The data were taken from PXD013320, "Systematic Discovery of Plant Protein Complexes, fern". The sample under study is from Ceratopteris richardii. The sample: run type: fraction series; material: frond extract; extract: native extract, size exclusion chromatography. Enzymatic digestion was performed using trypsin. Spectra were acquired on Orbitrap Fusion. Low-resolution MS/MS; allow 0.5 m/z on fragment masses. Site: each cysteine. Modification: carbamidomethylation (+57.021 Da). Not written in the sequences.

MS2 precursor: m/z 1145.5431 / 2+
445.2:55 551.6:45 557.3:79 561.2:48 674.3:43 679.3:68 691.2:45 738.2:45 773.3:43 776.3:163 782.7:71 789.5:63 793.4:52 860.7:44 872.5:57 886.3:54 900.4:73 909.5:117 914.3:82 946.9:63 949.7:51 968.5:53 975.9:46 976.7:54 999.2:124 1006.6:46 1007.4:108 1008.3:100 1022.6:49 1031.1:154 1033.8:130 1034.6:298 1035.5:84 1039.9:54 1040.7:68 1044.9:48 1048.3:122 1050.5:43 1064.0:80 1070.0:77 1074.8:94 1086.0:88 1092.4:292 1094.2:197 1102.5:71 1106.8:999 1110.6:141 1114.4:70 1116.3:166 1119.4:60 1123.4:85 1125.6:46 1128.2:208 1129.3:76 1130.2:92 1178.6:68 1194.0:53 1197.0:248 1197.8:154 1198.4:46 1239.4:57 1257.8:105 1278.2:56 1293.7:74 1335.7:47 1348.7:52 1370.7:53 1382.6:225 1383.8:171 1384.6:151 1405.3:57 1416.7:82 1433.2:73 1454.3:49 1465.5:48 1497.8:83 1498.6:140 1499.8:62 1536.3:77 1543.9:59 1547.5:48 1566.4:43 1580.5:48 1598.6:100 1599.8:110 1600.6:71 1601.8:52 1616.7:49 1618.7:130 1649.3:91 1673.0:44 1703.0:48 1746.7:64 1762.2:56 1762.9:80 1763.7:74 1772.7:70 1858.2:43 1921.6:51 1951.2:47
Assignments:
674.3 → b6-18
776.3 → b7-17
793.4 → b7
886.3 → y8
1033.8 → y9
1178.6 → y10-18
1257.8 → b10
1382.6 → y11
1383.8 → y11 isotope
1497.8 → y12
1598.6 → y13
1599.8 → b13-18
Peptide matches:
#1 IVQSTYTDWYFNVTNSSHK (90%)
Mass error: +0.6 ppm
Intensity explained: 14%
Order not shown by the fragments: I1-Y6, W9-Y10, N12-K19